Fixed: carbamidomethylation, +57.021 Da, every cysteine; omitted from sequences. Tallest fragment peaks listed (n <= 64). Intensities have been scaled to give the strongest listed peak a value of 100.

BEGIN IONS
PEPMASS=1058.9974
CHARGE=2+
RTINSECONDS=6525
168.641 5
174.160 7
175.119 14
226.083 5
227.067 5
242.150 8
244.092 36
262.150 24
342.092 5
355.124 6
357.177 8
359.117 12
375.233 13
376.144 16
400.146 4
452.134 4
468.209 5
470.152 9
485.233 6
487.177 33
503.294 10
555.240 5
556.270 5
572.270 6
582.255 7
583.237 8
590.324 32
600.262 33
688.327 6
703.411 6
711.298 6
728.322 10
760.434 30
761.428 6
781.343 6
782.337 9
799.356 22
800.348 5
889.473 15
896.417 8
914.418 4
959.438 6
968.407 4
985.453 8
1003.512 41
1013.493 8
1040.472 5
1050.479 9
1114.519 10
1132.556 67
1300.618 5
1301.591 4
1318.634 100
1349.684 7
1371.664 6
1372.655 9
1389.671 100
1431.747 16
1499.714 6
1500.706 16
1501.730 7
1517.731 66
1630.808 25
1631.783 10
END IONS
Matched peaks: {"y1": 175.119, "y2": 262.150, "y3": 375.233, "y4": 503.294, "y5": 590.324, "y6": 703.411, "y7": 760.434, "y8": 889.473, "y9": 1003.512, "y10": 1132.556, "y11": 1318.634, "y12": 1389.671, "y13": 1517.731, "y14": 1630.808, "b2": 244.092, "b3": 359.117, "b4": 487.177, "b5": 600.262, "b6": 728.322, "b7": 799.356, "y11-H2O": 1300.618, "y12-H2O": 1371.664, "y12-NH3": 1372.655, "y13-H2O": 1499.714, "y13-NH3": 1500.706, "b2-H2O": 226.083, "b2-NH3": 227.067, "b3-NH3": 342.092, "b4-NH3": 470.152, "b5-H2O": 582.255, "b5-NH3": 583.237, "b6-NH3": 711.298, "b7-H2O": 781.343, "b7-NH3": 782.337, "b8-NH3": 968.407, "a5": 572.270, "precursor-NH3²⁺": 1050.479, "int QL": 242.150, "int DQL": 357.177, "int QDQL": 485.233}
Candidate: DQDQLQAWENEGLSQISR (prob. 99%)
Modified residues: none
Elemental formula: C88H137N27O34
Monoisotopic mass: 2115.9821 Da
Error: -0.9 ppm
Intensity explained: 83%
Bond coverage: 16 of 17
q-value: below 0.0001
Protein: UDP-N-acetylhexosamine pyrophosphorylase (Uap1, A0A9J7G2E2)
Location: 128-145
Taxon: Cricetulus griseus
Neutral mass: 2115.980 Da
Order not shown by the fragments: D1-Q2

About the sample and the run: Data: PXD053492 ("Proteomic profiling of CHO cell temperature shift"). This one is from Cricetulus griseus. Sample details: strain: CHO-K1 (monoclonal antibody producing); material: cells; medium: SFM-II; treatment: 37 °C (no shift). Proteins were proteolysed with trypsin. Peptides were fragmented with HCD and the spectra were recorded on Orbitrap Eclipse.